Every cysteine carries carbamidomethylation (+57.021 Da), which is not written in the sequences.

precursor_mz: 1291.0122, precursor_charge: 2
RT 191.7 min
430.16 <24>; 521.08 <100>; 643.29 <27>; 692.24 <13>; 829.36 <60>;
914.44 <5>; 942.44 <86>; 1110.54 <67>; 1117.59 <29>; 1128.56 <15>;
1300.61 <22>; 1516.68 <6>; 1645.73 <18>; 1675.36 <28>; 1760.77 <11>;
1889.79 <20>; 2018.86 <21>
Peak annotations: 643.29 b(5), 692.24 y(7), 829.36 b(6), 942.44 b(7), 1110.54 b(9)-18, 1128.56 b(9), 1300.61 b(11), 1516.68 b(13), 1645.73 b(14), 1760.77 b(15), 1889.79 b(16), 2018.86 b(17)
Putative IDs:
  YNLHDWLSVGDTDEDEEGADDAD (very likely)
Modifications: none
Mass error: +1.9 ppm
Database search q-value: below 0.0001
Residues whose order the peaks leave open: Y1-D5, S8-V9, G10-D11, T12-D13, G18-D23

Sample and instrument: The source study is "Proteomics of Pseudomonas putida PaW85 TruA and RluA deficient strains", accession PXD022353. Source species: Pseudomonas putida KT2440. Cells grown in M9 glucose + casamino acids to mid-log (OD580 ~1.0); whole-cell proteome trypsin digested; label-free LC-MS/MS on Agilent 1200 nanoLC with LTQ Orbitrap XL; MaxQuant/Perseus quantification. The sample: strain: PaW85 (KT2440 isogenic); material: whole cells; genotype: wild type; medium: M9 glucose + casamino acids; time: mid-log phase. Proteolysis: trypsin. Note that the instrument was LTQ Orbitrap XL.